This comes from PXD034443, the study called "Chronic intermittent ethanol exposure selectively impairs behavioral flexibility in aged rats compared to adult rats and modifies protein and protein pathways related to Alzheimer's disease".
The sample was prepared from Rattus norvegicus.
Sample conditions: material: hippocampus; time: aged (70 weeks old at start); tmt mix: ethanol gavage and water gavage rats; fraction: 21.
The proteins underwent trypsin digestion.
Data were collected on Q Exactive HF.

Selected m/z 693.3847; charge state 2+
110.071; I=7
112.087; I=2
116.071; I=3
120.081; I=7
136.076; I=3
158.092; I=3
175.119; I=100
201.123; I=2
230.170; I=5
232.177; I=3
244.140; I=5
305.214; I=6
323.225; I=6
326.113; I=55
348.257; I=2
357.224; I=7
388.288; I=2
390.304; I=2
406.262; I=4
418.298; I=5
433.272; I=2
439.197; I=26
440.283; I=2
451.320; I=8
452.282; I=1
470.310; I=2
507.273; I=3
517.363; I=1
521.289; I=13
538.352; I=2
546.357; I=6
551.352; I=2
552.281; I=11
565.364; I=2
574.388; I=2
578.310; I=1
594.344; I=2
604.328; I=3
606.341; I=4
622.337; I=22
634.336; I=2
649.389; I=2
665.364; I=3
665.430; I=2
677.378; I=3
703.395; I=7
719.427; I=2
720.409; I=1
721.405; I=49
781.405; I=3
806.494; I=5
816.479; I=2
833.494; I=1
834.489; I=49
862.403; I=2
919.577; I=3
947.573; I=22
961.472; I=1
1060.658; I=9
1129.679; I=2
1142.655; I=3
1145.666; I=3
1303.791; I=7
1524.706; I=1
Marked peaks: {"175.119": "y1 +R", "326.113": "y2 +C[Trioxidation]", "439.197": "y3 +L", "552.281": "y4 +I", "665.364": "y5 +I", "406.262": "b1 +[TMTpro]-T", "521.289": "b2 +D", "622.337": "b3 +T", "721.405": "b4 +V", "834.489": "b5 +I", "947.573": "b6 +I", "1060.658": "b7 +L", "158.092": "y1-17", "604.328": "b3-18", "703.395": "b4-18", "816.479": "b5-18", "594.344": "a3", "806.494": "a5", "919.577": "a6", "201.123": "int(TV)", "112.087": "imm. R-17", "305.214": "whole tag"}
Top candidate: [TMTpro]-TDTVIILC[Trioxidation]R
ID confidence: 0.90
Cleavages seen: 8 of 8
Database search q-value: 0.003
Protein's organism: Rattus norvegicus
Neutral mass: 1384.755 Da
Order taken from the database: none